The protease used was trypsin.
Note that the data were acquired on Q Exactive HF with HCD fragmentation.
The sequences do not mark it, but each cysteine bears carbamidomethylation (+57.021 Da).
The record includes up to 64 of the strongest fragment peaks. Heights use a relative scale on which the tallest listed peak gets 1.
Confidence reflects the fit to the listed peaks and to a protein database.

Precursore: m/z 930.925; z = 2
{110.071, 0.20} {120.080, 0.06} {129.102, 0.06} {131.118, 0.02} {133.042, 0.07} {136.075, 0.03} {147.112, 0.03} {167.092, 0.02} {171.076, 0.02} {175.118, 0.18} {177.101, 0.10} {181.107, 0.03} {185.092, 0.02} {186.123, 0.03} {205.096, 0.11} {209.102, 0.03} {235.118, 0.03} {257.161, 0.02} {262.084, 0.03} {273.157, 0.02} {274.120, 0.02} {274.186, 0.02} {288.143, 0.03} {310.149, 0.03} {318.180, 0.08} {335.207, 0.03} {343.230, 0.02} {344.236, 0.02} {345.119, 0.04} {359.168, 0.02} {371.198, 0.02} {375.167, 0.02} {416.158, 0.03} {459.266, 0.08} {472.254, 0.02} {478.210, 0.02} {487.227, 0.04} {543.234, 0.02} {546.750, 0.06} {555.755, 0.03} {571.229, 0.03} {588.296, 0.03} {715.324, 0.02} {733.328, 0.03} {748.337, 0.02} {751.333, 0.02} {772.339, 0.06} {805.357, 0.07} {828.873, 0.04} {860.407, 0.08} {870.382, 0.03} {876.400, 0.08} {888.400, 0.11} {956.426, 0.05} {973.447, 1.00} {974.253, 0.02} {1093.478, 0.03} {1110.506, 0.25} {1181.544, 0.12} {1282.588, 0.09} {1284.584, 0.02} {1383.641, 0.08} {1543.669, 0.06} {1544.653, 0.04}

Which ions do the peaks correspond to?
175.12 -> y_1 +R; 274.19 -> y_2 +V; 459.27 -> y_4 +AN; 748.34 -> y_6 +CE; 805.36 -> y_7 +G; 876.40 -> y_8 +A; 973.45 -> y_9 +P; 487.23 -> y_9(2+); 1110.51 -> y_10 +H; 555.76 -> y_10(2+); 1181.54 -> y_11 +A; 1282.59 -> y_12 +T; 1383.64 -> y_13 +T; 1543.67 -> y_14 +C; 772.34 -> y_14(2+); 828.87 -> y_15(2+) +I; 205.10 -> b_2 +GF; 318.18 -> b_3 +I; 478.21 -> b_4 +C; 888.40 -> b_8; 257.16 -> y_2-NH3; 371.20 -> y_3-NH3; 956.43 -> y_9-NH3; 1093.48 -> y_10-NH3; 546.75 -> y_10-H2O(2+); 733.33 -> b_7-H2O; 870.38 -> b_8-H2O; 177.10 -> a_2; 860.41 -> a_8; 181.11 -> internal-AH-CO; 209.10 -> internal-AH; 235.12 -> internal-HP; 262.08 -> internal-CT; 274.12 -> internal-IC; 310.15 -> internal-TAH; 375.17 -> internal-ICT; 110.07 -> Imm-H; 120.08 -> Imm-F; 133.04 -> Imm-C(cam)

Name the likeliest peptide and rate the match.
GFICTTAHPAGCEANVR (99%)

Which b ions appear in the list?
b2, b3, b4 and b8.

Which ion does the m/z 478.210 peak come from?
m/z 478.210 represents b_4, namely the first 4 residues (GFIC), charge 1+.

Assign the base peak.
It is y_9 at m/z 973.447: the last 9 residues (PAGCEANVR), charge 1+.